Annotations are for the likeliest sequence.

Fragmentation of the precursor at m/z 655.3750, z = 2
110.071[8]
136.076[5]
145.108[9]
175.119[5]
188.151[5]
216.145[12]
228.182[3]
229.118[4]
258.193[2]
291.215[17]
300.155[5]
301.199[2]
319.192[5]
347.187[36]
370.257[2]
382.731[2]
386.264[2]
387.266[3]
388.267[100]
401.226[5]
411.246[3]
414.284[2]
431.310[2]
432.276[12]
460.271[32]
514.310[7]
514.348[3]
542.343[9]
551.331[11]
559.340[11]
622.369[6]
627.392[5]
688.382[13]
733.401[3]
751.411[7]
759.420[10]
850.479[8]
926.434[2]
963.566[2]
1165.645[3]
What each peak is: 388.267 [y2], 347.187 [b2], 460.271 [b3], 291.215 [y1], 688.382 [b5], 216.145 [b1], 432.276 [a3], 559.340 [b4], 551.331 [y3], 759.420 [b6], 145.108 [tag ion], 850.479 [y6], 751.411 [y5], 622.369 [y4], 188.151 [a1], 136.076 [immonium Y], 300.155 [internal VEA], 319.192 [a2], 229.118 [internal VE], 733.401 [y5-H2O], 370.257 [y2-H2O], 963.566 [y7]
Peptide candidates:
  [iTRAQ4plex]-AMIVEAYPK[iTRAQ4plex], 99%
Modified residues: an iTRAQ 4-plex tag on the N-terminus and an iTRAQ 4-plex tag on K9 | Chemical formula: C55[13C]6H100N12[15N]2O15S | Monoisotopic mass: 1308.7355 Da | Intensity explained: 82% | Cleavages seen: 8 of 8 | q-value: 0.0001 | Protein's organism: Mus musculus | Measured neutral mass: 1308.735 Da | Peptide ends: one end was not made by the enzyme

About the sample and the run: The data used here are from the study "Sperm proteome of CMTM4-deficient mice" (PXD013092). Sample organism: Mus musculus. Sample details: material: sperm; itraq mix: Cmtm4 knockout and wild type. The proteins underwent trypsin digestion. Measured on Q Exactive.